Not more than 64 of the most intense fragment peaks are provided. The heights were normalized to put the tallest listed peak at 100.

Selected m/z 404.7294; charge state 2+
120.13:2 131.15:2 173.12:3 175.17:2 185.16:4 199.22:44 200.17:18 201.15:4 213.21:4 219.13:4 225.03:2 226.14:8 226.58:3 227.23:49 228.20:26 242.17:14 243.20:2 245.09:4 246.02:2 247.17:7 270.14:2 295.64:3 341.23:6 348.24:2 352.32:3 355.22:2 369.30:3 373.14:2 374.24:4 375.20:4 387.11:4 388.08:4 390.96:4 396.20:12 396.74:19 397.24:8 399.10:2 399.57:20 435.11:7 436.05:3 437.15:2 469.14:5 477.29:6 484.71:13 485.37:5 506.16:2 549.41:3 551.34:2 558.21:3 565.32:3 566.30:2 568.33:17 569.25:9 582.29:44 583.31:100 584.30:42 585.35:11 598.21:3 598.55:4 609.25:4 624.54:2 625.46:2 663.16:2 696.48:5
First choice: LLFSNSK
Confidence: medium, 70%
Observed mass: 807.444 Da
Explained peaks: 120.13 (F immonium), 199.22 (a2), 227.23 (b2), 348.24 (y3), 374.24 (b3), 558.21 (b5-NH3), 565.32 (y5-NH3), 582.29 (y5)

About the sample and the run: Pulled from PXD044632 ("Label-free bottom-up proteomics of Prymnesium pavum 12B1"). Species sampled: Prymnesium parvum. Conditions of this sample: strain: 12B1; material: lyophilized cell pellet; extract: tryptic peptides (urea/SDS lysate). The peptides come from proteins digested with trypsin. How were the spectra acquired? On Orbitrap Fusion, using CID. Fragments were measured at unit resolution, so match them within 0.5 m/z.